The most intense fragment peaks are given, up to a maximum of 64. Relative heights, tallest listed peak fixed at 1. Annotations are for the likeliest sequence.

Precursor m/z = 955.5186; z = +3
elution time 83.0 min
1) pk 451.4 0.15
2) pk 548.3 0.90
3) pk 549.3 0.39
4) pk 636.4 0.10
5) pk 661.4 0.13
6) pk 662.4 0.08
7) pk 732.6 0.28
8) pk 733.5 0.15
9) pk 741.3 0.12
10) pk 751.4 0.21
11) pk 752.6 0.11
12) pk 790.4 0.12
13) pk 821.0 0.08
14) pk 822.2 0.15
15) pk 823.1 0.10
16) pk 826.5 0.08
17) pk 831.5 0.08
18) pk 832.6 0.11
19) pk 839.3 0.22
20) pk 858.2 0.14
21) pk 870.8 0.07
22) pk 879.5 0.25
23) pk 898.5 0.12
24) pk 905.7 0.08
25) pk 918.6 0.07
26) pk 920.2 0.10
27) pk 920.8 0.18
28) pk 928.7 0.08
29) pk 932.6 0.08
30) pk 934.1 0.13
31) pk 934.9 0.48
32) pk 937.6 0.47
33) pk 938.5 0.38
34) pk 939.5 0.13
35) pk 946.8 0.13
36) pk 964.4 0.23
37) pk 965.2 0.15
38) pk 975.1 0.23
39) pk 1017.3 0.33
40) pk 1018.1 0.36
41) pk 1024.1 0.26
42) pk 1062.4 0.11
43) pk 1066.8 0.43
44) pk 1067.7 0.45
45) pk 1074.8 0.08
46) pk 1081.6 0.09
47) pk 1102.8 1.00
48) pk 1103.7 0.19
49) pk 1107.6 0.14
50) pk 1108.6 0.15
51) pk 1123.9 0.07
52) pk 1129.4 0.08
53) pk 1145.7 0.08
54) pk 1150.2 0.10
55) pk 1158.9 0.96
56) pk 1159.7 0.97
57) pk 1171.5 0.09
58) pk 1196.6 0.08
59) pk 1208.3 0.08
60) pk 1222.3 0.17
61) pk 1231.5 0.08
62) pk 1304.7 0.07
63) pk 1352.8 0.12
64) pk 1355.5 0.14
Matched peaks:
  451.4 y1
  548.3 y2
  661.4 y3
  732.6 y4
  831.5 y5
  1107.6 y7
  964.4 y14^2+
  1129.4 y18^2+
  1231.5 y20^2+
  821.0 y20^3+
  879.5 b14^2+
  1017.3 b16^2+
  1066.8 b17^2+
  1102.8 b18^2+
  1158.9 b19^2+
  1222.3 y20-H2O^2+
  1150.2 b19-H2O^2+
  549.3 y2 isotope
  733.5 y4 isotope
Sequences that fit: {"[TMTpro]-VGFGSGQ[Deamidated]PPPYDHLFEVALPK[TMTpro]": "65%"}
Observed mass: 2863.534 Da

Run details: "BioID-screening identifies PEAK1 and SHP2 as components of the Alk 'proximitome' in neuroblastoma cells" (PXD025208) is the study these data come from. Sample from Homo sapiens. Recorded for this sample: strain: neuroblastoma cell line expressing inducible ALK-BirA*; material: cells; extract: streptavidin pull-down of biotinylated proteins. The protease used was trypsin. The measurements used Orbitrap Fusion Lumos as the mass spectrometer and CID for fragmentation. The fragment scans are low resolution (about ±0.5 m/z).